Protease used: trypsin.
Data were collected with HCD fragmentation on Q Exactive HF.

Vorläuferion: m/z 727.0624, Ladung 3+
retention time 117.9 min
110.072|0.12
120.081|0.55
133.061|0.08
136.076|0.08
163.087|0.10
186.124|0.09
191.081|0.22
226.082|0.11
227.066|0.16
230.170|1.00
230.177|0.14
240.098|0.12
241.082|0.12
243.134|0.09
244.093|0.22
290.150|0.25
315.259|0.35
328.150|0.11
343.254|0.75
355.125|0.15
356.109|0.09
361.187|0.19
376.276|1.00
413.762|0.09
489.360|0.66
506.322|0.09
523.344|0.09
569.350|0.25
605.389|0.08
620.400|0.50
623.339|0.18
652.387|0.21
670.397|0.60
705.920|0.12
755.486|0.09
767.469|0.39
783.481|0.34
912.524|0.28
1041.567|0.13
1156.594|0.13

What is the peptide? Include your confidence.
- [TMT6plex]-IPETLEEDQQFMLK[TMT6plex]	99%

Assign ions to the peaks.
* 120.081 = imm. F
* 230.170 = cleaved tag
* 243.134 = LE internal
* 244.093 = DQ internal
* 315.259 = a1
* 328.150 = PET internal
* 343.254 = b1
* 376.276 = y1
* 489.360 = y2
* 569.350 = b3
* 620.400 = y3
* 652.387 = b4-H2O
* 670.397 = b4
* 755.486 = a5
* 767.469 = y4
* 783.481 = b5
* 912.524 = b6
* 1041.567 = b7
* 1156.594 = b8

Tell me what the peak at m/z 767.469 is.
The signal at m/z 767.469 corresponds to y4, namely the last 4 residues (FMLK), charge 1+.

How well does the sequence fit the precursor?
Taking 727.0622 as the calculated m/z, the error equals +0.3 ppm.

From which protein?
Translocation protein SEC63 homolog (SEC63, Q9UGP8), residues 314 to 327.

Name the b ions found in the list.
b1, b3, b4, b5, b6, b7 and b8.